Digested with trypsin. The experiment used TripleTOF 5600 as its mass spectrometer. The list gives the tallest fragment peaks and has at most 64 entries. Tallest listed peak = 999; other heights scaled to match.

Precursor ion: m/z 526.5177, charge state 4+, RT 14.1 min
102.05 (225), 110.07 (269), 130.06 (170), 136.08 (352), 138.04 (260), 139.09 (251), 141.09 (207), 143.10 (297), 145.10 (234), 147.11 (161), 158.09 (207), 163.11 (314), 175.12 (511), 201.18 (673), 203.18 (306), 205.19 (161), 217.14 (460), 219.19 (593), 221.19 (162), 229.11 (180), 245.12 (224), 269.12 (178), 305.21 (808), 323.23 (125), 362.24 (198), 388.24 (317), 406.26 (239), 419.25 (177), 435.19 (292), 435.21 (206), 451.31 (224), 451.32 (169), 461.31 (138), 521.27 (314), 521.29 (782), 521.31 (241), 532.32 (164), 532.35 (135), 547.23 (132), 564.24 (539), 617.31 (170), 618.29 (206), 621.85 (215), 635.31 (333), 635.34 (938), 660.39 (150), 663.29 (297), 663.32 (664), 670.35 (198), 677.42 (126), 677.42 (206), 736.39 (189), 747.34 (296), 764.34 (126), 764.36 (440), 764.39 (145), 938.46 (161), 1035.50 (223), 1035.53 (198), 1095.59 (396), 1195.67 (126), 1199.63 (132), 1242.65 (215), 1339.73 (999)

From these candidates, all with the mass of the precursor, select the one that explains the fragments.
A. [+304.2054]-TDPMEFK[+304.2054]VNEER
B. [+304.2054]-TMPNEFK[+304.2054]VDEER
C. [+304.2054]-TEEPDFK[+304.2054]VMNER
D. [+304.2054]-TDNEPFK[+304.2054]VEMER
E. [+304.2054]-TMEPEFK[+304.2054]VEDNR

The answer is D. Matched b and y ions per candidate: 3 for A, 2 for B, 2 for C, 11 for D and 2 for E.

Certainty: 0.99
Labelled peaks: 1339.73 (y8); 635.34 (b3); 521.29 (b2); 663.32 (y5); 564.24 (y4); 175.12 (y1); 764.36 (b4); 1095.59 (y6); 747.34 (b4-17); 435.19 (y3); 406.26 (b1); 102.05 (Imm-E); 621.85 (y7^2+); 158.09 (y1-17); 618.29 (b3-17); 677.42 (internal-PFK[+304.2054]); 617.31 (b3-18); 547.23 (y4-17)